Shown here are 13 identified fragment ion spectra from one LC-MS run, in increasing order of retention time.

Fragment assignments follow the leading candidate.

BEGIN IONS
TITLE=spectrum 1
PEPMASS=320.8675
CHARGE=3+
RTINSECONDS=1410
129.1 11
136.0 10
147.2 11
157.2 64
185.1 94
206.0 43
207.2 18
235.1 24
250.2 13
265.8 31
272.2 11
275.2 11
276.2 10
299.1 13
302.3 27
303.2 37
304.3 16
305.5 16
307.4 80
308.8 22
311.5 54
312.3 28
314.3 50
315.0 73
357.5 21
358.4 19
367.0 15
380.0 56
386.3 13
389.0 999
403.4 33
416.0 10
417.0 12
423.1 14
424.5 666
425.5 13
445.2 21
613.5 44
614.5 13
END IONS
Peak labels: y3 +QKK at 403.4 | y5 +PI at 613.5 | y5^2 at 307.4 | y6^2 +Y at 389.0 | y7^2 +A at 424.5 | b2 +LA at 185.1 | b4 +YP at 445.2 | a2 at 157.2 | parent-H2O^3 at 315.0 | y5 13C at 614.5
Peptide: LAYPIQKK
Confidence: high

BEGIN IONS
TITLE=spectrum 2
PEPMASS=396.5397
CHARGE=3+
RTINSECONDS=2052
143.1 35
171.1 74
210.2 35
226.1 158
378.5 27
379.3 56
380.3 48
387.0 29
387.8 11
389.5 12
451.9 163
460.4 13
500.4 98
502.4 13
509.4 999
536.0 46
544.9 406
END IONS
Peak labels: y8^2 at 451.9 | y9^2 +D at 509.4 | y10^2 +A at 544.9 | b2 +VA at 171.1 | y9-H2O^2 at 500.4 | y10-H2O^2 at 536.0 | a2 at 143.1
Peptide: VADGTFHIAEK
Confidence: high

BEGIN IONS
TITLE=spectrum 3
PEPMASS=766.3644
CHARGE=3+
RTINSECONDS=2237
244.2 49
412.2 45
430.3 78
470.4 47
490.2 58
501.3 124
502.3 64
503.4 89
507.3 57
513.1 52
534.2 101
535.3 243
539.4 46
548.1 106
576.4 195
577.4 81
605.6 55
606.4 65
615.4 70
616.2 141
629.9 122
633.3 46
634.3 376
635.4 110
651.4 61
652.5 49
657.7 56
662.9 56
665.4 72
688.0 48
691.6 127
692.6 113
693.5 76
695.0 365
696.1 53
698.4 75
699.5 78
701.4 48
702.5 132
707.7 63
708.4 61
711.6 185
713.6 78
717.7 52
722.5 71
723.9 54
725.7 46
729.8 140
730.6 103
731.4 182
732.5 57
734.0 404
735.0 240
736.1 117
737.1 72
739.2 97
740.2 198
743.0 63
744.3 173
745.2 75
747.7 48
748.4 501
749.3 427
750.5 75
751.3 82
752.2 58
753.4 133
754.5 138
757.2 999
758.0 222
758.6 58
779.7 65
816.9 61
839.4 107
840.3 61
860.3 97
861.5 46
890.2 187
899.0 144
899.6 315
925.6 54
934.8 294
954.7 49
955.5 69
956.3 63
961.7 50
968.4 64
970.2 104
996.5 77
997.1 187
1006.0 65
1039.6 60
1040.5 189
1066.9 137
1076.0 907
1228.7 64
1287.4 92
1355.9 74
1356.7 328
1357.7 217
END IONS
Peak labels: y6 at 634.3 | y7 +P at 731.4 | y8 +E at 860.3 | y12^2 at 629.9 | y13^2 +A at 665.4 | y14^2 +E at 729.8 | y18^2 at 899.0 | y19^2 +A at 934.8 | y20^2 +A at 970.2 | b5 at 430.3 | b6 +A at 501.3 | b9 +PAA at 740.2 | b10 +V at 839.4 | b11 +E at 968.4 | b12 +A at 1039.6 | b22^2 at 1040.5 | b23^2 +A at 1076.0 | y6-H2O at 616.2 | b5-H2O at 412.2 | b8-H2O at 651.4 | y6 13C at 635.4 | y7 13C at 732.5 | b10 13C at 840.3
Peptide: SAEAAAPAAVEAPATEEPKAESAE
Confidence: very high

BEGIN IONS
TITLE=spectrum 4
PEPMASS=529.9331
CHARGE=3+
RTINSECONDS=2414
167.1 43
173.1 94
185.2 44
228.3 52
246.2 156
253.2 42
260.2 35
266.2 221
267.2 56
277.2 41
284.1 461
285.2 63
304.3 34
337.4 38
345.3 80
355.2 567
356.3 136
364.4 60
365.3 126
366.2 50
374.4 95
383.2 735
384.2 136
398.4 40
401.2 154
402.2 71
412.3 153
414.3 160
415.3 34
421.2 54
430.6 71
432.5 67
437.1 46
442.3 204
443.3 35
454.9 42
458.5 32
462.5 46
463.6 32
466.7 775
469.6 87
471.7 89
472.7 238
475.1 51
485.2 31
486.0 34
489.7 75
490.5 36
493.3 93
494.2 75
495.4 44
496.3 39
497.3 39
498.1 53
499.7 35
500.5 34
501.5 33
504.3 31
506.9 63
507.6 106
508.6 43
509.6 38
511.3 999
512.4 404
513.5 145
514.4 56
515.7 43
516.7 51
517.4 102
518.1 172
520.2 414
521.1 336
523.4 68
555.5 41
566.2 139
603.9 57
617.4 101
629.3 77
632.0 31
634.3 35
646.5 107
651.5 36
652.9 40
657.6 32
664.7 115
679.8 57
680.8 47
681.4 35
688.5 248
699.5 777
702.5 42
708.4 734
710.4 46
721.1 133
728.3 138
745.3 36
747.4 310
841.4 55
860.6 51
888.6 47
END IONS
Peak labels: y2 +LK at 260.2 | y5^2 +EAA at 266.2 | y6 +D at 646.5 | y7 +T at 747.4 | y7^2 at 374.4 | y8 +L at 860.6 | y14^2 at 708.4 | b2 +TA at 173.1 | b8 at 728.3 | b9 +L at 841.4 | b10^2 +T at 471.7 | b14^2 at 664.7 | b9-H2O^2 at 412.3 | b11-H2O^2 at 520.2
Peptide: TAPGANDTLTDEAALK
Confidence: very high

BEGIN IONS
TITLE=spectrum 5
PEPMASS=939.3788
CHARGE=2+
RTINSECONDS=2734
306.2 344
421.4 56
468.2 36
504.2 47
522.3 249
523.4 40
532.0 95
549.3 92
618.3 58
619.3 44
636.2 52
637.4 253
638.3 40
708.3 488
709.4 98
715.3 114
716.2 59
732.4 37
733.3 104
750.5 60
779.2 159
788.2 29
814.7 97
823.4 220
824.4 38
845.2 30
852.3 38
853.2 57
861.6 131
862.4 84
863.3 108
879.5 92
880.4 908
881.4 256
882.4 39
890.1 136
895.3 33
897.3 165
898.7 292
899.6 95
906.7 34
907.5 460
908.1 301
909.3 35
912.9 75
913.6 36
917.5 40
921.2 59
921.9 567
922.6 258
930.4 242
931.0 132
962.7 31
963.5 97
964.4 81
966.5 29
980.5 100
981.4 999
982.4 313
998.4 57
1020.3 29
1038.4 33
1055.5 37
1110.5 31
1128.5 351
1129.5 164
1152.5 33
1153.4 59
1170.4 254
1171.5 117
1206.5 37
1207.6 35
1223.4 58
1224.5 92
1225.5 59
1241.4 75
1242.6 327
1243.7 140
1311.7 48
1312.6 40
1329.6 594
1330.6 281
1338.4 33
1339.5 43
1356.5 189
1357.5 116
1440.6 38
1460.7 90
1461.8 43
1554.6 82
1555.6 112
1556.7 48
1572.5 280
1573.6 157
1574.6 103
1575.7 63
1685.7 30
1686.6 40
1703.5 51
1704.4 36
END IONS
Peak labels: y2 +MR at 306.2 | y3 +D at 421.4 | y4 +T at 522.3 | y5 +D at 637.4 | y6 +A at 708.3 | y7 +D at 823.4 | y8 +G at 880.4 | y9 +T at 981.4 | y10 +F at 1128.5 | y11 +N at 1242.6 | y12 +S at 1329.6 | y13 +M at 1460.7 | y14 +N at 1574.6 | y15^2 +M(+15.99) at 861.6 | y16^2 +G at 890.1 | b5 at 549.3 | b6 +S at 636.2 | b7 +N at 750.5 | b8 +F at 897.3 | b9 +T at 998.4 | b10 +G at 1055.5 | b11 +D at 1170.4 | b12 +A at 1241.4 | b13 +D at 1356.5 | b15 +TD at 1572.5 | y4-H2O at 504.2 | y8-NH3 at 863.3 | y9-H2O at 963.5 | y10-H2O at 1110.5 | y12-H2O at 1311.7 | b6-H2O at 618.3 | b7-H2O at 732.4 | b7-NH3 at 733.3 | b8-H2O at 879.5 | b9-H2O at 980.5 | b10-NH3 at 1038.4 | b11-H2O at 1152.5 | b11-NH3 at 1153.4 | b13-NH3 at 1339.5 | b14-NH3 at 1440.6 | b15-H2O at 1554.6 | b15-NH3 at 1555.6 | b16-H2O at 1685.7 | b16-NH3 at 1686.6 | b12-NH3 or y11-H2O at 1224.5 | parent-H2O^2 at 930.4 | y4 13C at 523.4 | y5 13C at 638.3 | y6 13C at 709.4 | y7 13C at 824.4 | y8 13C at 881.4 | y9 13C at 982.4 | y10 13C at 1129.5 | b11 13C at 1171.5 | y11 13C at 1243.7 | y12 13C at 1330.6 | b13 13C at 1357.5 | y13 13C at 1461.8 | b15 13C at 1573.6 | y14 13C at 1575.7
Peptide: VGM(+15.99)NMSNFTGDADTDMR
Confidence: very high

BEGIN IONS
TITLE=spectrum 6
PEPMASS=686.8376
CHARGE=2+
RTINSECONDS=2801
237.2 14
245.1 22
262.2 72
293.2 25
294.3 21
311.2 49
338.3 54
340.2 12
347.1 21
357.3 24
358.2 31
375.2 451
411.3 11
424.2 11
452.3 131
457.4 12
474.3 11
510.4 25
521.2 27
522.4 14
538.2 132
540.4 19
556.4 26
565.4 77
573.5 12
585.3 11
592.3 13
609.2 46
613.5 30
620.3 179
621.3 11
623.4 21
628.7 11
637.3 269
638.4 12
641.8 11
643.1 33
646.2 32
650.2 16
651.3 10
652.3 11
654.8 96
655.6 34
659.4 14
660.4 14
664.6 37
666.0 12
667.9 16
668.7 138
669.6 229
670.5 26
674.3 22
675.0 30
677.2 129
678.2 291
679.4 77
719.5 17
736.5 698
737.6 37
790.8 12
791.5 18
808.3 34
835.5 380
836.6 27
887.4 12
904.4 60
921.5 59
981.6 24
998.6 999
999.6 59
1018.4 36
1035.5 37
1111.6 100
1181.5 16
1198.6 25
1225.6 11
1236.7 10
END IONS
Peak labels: y2 +YR at 338.3 | y3 +N at 452.3 | y4 +L at 565.4 | y6 +GN at 736.5 | y7 +V at 835.5 | y8 +Y at 998.6 | y9 +I at 1111.6 | y9^2 at 556.4 | y10^2 +N at 613.5 | b2 +M(+15.99)N at 262.2 | b3 +I at 375.2 | b4 +Y at 538.2 | b5 +V at 637.3 | b7 +GN at 808.3 | b8 +L at 921.5 | b9 +N at 1035.5 | b10 +Y at 1198.6 | y8-NH3 at 981.6 | b2-NH3 at 245.1 | b3-H2O at 357.3 | b3-NH3 at 358.2 | b4-NH3 at 521.2 | b5-NH3 at 620.3 | a4 at 510.4 | parent-H2O^2 at 678.2 | b5-NH3 13C at 621.3 | b5 13C at 638.4 | y6 13C at 737.6 | y7 13C at 836.6 | y8 13C at 999.6
Peptide: M(+15.99)NIYVGNLNYR
Confidence: very high

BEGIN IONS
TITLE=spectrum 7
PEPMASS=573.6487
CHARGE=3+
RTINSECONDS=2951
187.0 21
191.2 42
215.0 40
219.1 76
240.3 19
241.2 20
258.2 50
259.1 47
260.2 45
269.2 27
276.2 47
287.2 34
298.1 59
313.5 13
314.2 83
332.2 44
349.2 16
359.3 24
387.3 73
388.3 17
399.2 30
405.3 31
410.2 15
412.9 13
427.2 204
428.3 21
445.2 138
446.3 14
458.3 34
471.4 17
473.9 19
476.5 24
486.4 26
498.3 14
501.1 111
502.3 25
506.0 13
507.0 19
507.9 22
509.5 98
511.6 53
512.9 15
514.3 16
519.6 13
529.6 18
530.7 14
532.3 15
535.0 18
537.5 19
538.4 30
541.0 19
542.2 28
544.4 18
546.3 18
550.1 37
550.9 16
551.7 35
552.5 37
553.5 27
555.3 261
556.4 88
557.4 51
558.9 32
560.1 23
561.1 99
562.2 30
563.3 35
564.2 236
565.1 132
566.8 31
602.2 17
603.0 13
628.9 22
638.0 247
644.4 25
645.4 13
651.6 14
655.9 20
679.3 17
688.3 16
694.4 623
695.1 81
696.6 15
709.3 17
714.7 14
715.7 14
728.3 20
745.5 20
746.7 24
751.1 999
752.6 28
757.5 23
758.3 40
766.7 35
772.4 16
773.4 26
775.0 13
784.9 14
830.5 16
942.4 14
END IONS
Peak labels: y10^2 at 509.5 | y12^2 +EQ at 638.0 | y13^2 +I at 694.4 | y14^2 +I at 751.1 | b2 +AF at 219.1 | b3 +I at 332.2 | b7 at 773.4 | y11-H2O^2 at 564.2 | b3-H2O at 314.2 | b4-H2O at 427.2 | a2 at 191.2 | b4 or y8^2 at 445.2 | y14^3 or y10-NH3^2 at 501.1 | b4-H2O 13C at 428.3
Peptide: AFIIEQAGLTKEEAAK
Confidence: very high

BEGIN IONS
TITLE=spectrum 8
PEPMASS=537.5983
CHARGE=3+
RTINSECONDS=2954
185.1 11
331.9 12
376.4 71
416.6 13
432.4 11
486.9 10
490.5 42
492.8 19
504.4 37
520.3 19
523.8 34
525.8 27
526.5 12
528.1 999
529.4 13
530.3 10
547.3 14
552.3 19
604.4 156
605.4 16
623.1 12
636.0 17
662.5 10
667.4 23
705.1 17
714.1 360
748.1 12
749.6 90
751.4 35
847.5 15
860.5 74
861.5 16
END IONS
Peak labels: y7 at 604.4 | y8 +F at 751.4 | y8^2 at 376.4 | y14^2 at 714.1 | y15^2 +A at 749.6 | b8 at 860.5 | b9^2 +F at 504.4 | b10-H2O^2 at 523.8 | y7 13C at 605.4 | b8 13C at 861.5
Peptide: IAGVKEDFFGDNGGGK
Confidence: high

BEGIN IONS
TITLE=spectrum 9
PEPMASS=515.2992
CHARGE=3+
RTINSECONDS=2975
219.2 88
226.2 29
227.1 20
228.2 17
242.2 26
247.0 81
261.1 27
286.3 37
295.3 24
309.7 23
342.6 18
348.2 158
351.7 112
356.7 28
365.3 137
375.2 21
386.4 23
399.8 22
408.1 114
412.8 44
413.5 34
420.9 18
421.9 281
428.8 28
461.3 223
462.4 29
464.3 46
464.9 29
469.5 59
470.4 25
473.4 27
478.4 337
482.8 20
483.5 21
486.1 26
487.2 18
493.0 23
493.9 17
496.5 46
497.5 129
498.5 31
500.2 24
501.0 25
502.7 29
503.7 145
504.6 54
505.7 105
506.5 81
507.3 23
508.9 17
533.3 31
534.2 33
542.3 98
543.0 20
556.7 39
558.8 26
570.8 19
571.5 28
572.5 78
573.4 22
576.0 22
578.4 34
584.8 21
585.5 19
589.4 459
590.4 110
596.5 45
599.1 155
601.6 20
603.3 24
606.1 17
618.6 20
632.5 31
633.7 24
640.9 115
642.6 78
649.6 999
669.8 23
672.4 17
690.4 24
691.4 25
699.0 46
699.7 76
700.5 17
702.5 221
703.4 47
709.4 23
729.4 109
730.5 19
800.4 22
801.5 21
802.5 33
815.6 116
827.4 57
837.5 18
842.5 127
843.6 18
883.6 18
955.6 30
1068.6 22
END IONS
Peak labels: y2 +NK at 261.1 | y3 +S at 348.2 | y4 +L at 461.3 | y5 +Q at 589.4 | y6 +L at 702.5 | y6^2 at 351.7 | y7 +L at 815.6 | y7^2 at 408.1 | y11^2 at 649.6 | y12^2 +V at 699.0 | b2 +FV at 247.0 | b3 +K at 375.2 | b6 +EPQ at 729.4 | b6^2 at 365.3 | b7 +L at 842.5 | b7^2 at 421.9 | b8 +L at 955.6 | b8^2 at 478.4 | b9^2 +Q at 542.3 | b10^2 +L at 599.1 | a2 at 219.2 | y11-NH3^2 or y11-H2O^2 at 640.9 | y4 13C at 462.4 | y5 13C at 590.4 | y6 13C at 703.4 | b6 13C at 730.5 | b7 13C at 843.6
Peptide: FVKEPQLLQLSNK
Confidence: very high

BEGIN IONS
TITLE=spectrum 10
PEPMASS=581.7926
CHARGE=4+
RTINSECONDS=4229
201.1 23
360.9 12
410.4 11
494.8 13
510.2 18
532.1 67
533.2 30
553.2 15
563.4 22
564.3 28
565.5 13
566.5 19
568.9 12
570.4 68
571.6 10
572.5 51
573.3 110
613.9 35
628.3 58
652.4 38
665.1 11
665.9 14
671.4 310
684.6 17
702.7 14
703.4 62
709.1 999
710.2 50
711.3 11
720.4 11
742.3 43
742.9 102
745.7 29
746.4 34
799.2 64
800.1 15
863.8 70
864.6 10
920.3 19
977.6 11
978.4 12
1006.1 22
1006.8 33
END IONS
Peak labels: y14^2 at 799.2 | y15^2 +E at 863.8 | y16^3 +I at 613.9 | y18^2 +GD at 1006.1 | y18^3 at 671.4 | y19^3 +I at 709.1 | b2 +VT at 201.1
Peptide: VTIGDIEDNIAHVEVNGTHYK
Confidence: very high

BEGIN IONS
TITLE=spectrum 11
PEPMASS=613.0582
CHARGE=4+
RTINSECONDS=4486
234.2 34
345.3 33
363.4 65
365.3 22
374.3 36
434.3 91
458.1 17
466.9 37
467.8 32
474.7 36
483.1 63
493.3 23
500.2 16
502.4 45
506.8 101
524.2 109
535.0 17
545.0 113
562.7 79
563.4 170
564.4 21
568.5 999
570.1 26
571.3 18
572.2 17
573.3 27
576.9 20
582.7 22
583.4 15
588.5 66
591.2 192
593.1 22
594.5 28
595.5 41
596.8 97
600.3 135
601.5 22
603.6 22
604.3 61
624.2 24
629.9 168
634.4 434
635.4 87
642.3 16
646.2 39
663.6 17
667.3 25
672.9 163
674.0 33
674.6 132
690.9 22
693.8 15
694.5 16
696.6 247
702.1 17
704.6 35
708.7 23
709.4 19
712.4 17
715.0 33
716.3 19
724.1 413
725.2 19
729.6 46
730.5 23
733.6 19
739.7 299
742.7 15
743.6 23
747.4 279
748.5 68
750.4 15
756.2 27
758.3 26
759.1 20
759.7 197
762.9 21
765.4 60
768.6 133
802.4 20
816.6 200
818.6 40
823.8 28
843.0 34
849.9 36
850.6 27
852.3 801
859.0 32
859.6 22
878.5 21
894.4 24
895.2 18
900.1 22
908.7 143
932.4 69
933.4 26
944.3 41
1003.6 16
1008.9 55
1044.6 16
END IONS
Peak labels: y2 +SK at 234.2 | y3 +E at 363.4 | y4 +A at 434.3 | y5 +E at 563.4 | y6 +A at 634.4 | y7 +L at 747.4 | y8 +A at 818.6 | b11^2 at 524.2 | b14^2 +EDG at 674.6 | b15^2 +V at 724.1 | b16^2 +A at 759.7 | b16^3 at 506.8 | b17^2 +N at 816.6 | b17^3 at 545.0 | b18^2 +A at 852.3 | b18^3 at 568.5 | b19^2 +L at 908.7 | b21^3 +AE at 672.9 | b22^3 +A at 696.6 | b23^3 +E at 739.7 | b24^3 or y23-H2O^3 at 768.6 | y5 13C at 564.4 | y6 13C at 635.4 | y7 13C at 748.5
Peptide: GAGVHHVAFAVEDGVANALAEAESK
Confidence: very high

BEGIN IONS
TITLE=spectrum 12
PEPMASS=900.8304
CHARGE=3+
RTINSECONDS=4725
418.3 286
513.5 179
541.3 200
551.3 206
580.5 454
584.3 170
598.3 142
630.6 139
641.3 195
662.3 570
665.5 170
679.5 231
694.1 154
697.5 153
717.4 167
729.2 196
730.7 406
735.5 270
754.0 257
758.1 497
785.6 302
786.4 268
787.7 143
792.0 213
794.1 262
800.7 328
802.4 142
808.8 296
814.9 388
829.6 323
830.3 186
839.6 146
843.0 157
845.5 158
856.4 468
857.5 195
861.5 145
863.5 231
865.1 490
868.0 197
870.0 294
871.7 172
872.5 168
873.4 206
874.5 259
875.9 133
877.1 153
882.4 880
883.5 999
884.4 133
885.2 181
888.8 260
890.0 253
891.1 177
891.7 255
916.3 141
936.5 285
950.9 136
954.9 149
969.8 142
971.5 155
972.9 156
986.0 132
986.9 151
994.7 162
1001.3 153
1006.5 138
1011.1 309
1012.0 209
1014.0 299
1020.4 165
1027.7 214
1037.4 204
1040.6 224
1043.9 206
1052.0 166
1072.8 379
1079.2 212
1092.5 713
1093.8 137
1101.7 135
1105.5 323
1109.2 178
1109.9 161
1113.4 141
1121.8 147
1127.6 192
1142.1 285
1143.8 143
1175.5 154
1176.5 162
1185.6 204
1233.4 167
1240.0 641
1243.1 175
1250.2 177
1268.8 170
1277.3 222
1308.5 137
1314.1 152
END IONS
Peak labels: y4 at 418.3 | y7 +NVV at 730.7 | y8 +V at 829.6 | y11 +TAA at 1072.8 | y23^2 at 1109.9 | b6 at 580.5 | b9 +API at 861.5 | b17^2 at 814.9 | b23^2 at 1092.5
Peptide: EAPQGPAPIPGNIMAAITAAVNVVTLGK
Confidence: high

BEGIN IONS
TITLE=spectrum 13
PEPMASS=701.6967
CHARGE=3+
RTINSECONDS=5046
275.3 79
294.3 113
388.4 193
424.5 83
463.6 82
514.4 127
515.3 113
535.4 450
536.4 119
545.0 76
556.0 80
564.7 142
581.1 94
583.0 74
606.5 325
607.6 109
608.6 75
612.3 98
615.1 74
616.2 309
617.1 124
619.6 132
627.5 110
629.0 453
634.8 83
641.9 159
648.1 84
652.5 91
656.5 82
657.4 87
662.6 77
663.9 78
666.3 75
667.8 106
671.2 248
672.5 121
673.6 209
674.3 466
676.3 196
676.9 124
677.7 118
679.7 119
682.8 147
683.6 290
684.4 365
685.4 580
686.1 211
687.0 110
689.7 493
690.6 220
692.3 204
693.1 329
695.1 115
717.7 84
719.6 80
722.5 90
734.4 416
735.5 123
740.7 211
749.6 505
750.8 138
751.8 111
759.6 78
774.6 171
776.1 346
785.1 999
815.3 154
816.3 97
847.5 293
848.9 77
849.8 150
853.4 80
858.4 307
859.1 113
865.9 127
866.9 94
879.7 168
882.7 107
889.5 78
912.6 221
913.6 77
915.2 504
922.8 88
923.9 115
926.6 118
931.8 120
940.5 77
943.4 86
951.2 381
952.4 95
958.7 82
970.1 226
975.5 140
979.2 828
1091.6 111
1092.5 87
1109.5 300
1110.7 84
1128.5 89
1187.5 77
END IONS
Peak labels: y2 +QK at 275.3 | y3 +I at 388.4 | y4 +F at 535.4 | y5 +A at 606.5 | y6 +Q at 734.4 | y7 +L at 847.5 | y8 +Q at 975.5 | y12^2 at 689.7 | y16^2 at 931.8 | b8 at 912.6 | b10 +SE at 1128.5 | b10^2 at 564.7 | b11^2 +Q at 629.0 | b12^2 +L at 685.4 | b13^2 +Q at 749.6 | b14^2 +A at 785.1 | b15^2 +F at 858.4 | b16^2 +I at 915.2 | b17^2 +Q at 979.2 | b14-H2O^2 at 776.1 | y4 13C at 536.4 | y5 13C at 607.6 | y6 13C at 735.5 | b8 13C at 913.6
Peptide: IQSIHFDASEQLQAFIQK
Confidence: high

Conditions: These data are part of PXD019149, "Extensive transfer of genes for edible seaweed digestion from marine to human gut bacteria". Source organism: Bacteroides thetaiotaomicron. Experimental condition: strain: 3731. Digested with trypsin. Spectra were acquired by CID fragmentation; the instrument was LTQ Orbitrap Classic. Fragment m/z values are accurate only to about 0.5.